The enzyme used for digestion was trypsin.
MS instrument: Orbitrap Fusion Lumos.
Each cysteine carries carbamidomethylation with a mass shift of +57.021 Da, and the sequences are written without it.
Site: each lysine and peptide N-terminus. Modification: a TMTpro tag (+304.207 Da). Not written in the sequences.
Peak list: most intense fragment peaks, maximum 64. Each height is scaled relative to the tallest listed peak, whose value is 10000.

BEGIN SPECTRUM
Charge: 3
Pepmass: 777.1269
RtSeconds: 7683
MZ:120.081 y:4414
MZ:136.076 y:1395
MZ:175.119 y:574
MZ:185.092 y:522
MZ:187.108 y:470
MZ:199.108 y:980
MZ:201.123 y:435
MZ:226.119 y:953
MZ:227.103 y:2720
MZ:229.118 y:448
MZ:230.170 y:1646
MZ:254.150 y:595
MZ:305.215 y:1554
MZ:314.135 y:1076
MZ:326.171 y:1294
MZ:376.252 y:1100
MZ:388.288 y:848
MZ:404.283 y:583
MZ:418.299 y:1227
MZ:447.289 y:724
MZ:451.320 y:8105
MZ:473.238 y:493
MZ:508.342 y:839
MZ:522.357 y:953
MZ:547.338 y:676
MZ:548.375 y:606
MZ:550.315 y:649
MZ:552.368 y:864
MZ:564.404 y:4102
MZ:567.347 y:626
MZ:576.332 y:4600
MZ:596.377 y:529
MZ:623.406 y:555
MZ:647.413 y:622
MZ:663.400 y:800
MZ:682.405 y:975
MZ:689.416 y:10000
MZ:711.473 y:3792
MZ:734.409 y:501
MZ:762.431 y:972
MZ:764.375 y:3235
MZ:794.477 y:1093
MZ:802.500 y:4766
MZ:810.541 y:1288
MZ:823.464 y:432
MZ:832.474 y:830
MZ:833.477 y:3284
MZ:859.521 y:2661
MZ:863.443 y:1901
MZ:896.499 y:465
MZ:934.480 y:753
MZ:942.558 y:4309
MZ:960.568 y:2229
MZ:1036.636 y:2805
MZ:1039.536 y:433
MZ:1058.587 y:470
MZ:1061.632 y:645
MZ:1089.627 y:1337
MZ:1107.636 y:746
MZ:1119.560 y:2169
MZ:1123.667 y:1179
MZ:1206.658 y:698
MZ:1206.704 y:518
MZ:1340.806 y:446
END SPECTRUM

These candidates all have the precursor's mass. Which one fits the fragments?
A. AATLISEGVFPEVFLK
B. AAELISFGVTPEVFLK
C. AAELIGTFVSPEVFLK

C fits best. Matching b and y ions: 7 for A, 10 for B and 15 for C.

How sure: almost certain, 99%
Ions assigned: 689.416 -> b4, 451.320 -> y1, 802.500 -> b5, 576.332 -> b3, 120.081 -> immonium F, 942.558 -> b7-H2O, 564.404 -> y2, 711.473 -> y3, 1036.636 -> y6, 227.103 -> int. PE, 859.521 -> b6, 960.568 -> b7, 305.215 -> cleaved tag, 1089.627 -> b8-H2O, 326.171 -> int. PEV, 810.541 -> y4, 1123.667 -> y7, 376.252 -> b1, 314.135 -> int. SPE, 199.108 -> int. PE-CO, 1107.636 -> b8, 447.289 -> b2, 185.092 -> int. SP, 1206.704 -> b9, 473.238 -> int. PEVF, 187.108 -> int. VS, 229.118 -> int. EV, 201.123 -> int. EV-CO